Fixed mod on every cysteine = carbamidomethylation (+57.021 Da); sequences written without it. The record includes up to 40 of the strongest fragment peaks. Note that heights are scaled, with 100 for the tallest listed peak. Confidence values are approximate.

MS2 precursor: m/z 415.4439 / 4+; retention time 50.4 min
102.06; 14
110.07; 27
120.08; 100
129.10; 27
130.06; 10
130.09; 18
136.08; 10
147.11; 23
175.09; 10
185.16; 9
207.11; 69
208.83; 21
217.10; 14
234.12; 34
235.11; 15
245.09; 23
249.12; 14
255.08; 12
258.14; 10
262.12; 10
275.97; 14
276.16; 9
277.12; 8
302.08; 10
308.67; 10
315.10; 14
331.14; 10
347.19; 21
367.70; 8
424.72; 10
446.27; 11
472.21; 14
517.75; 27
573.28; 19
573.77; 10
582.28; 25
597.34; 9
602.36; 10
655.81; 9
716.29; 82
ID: NFSFEDANHHIAEK (99%)
PTMs: none
Calculated mass: 1657.7485 Da
Precursor mass error: -1.2 ppm
Backbone bonds with an ion: 10 of 13
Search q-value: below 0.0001
Interpreted peaks: 102.06 [Imm-E], 110.07 [Imm-H], 120.08 [Imm-F], 129.10 [y1-H2O], 130.09 [y1-NH3], 147.11 [y1], 207.11 [int FS-CO], 217.10 [int FS-H2O], 234.12 [a2], 235.11 [int FS], 245.09 [b2-NH3], 249.12 [int FE-CO], 258.14 [y2-H2O], 262.12 [b2], 276.16 [y2], 277.12 [int FE], 331.14 [b3-H2O], 347.19 [y3], 367.70 [y6++], 424.72 [y7++], 517.75 [y9++], 573.28 [y10-H2O++], 582.28 [y10++], 597.34 [y5], 655.81 [y11++]

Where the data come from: Species sampled: Arabidopsis thaliana. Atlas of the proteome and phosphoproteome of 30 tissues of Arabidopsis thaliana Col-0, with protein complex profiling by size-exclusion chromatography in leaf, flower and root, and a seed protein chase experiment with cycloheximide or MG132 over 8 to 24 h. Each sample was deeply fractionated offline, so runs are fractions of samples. Conditions of this sample: strain: Columbia-0; genotype: wild type. Proteolysis: trypsin. Spectra were recorded on Q Exactive HF using HCD fragmentation.